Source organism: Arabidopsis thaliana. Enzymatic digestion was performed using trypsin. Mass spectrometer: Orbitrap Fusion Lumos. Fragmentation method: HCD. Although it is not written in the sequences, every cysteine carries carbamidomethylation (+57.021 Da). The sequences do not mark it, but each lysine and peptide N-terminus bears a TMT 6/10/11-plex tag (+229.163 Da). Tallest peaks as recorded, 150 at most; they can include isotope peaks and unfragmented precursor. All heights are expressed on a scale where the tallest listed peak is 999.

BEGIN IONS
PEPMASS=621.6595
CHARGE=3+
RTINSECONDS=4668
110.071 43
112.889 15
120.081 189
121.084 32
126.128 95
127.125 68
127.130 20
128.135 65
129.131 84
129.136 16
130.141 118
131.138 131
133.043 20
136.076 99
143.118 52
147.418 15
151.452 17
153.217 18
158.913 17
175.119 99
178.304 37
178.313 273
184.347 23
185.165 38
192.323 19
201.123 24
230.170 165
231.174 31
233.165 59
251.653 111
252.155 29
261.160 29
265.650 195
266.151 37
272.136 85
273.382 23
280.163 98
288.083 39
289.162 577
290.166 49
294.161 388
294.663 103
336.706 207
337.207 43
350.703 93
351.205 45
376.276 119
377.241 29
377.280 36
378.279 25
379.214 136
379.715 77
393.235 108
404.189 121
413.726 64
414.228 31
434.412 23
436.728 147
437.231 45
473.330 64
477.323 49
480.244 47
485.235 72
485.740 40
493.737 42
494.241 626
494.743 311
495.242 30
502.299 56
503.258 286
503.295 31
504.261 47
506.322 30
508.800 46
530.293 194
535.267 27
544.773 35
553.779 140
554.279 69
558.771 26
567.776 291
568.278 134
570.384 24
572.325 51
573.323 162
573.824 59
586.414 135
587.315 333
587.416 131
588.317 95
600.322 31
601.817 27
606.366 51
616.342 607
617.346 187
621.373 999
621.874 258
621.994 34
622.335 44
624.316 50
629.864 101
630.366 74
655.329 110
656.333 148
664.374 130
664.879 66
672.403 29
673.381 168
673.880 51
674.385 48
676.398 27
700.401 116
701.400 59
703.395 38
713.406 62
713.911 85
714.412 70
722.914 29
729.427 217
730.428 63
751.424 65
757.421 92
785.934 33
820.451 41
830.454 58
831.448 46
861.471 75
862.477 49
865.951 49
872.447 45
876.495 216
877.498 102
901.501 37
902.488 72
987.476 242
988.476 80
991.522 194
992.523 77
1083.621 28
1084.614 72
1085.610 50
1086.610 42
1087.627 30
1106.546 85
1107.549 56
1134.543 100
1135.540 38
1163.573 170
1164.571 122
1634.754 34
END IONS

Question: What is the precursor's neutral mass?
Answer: With 1.00728 as the proton mass, (m/z − 1.00728) × 3 = 1861.957 Da.

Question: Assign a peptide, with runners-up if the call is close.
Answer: YHGLGN(deam)DFILVDNR
Est. probability: 99%

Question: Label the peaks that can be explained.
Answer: 494.241 b7++, 616.342 y5, 289.162 y2, 294.161 b3++, 587.315 b3, 494.743 b7++ isotope, 567.776 b8++, 503.258 y4, 987.476 b7, 729.427 y6, 876.495 y7, 265.650 b2++, 530.293 b2, 991.522 y8, 120.081 imm(F), 617.346 y5 isotope, 1163.573 y10, 230.170 intact tag, 436.728 b6++, 553.779 y9++, 379.214 b5++, 568.278 b8++ isotope, 131.138 reporter, 1164.571 y10 isotope, 404.189 y3, 130.141 reporter, 700.401 b4, 393.235 b1, 294.663 b3++ isotope, 877.498 y7 isotope, 1134.543 b8, 136.076 imm(Y), 175.119 y1, 126.128 reporter, 588.317 b3 isotope, 350.703 b4++, 757.421 b5, 272.136 y2-NH3, 1106.546 y9, 129.131 reporter, 988.476 b7 isotope, 992.523 y8 isotope, 379.715 b5++ isotope, 485.235 b7-H2O++, 554.279 y9++ isotope, 127.125 reporter, 128.135 reporter, 730.428 y6 isotope, 233.165 internal FI-CO, 701.400 b4 isotope, 1107.549 y9 isotope, 502.299 a2, 624.316 b9++, 290.166 y2 isotope, 504.261 y4 isotope, 351.205 b4++ isotope, 872.447 b6, 437.231 b6++ isotope, 110.071 imm(H), 485.740 b7-H2O++ isotope, 288.083 internal GN(deam)D, 1135.540 b8 isotope, 266.151 b2++ isotope, 544.773 y9-H2O++, 121.084 imm(F) isotope, 231.174 intact tag isotope, 495.242 b7++ 2nd isotope, 261.160 internal FI, 672.403 a4, 558.771 b8-H2O++, 127.130 reporter, 129.136 reporter

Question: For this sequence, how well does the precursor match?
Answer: Calculated m/z: 621.6581; error: +2.2 ppm.

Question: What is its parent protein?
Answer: Diaminopimelate epimerase, chloroplastic (DAPF, Q9LFG2), residues 83 to 96; number of other genes with the same peptide: 3.

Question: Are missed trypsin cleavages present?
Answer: No site was missed.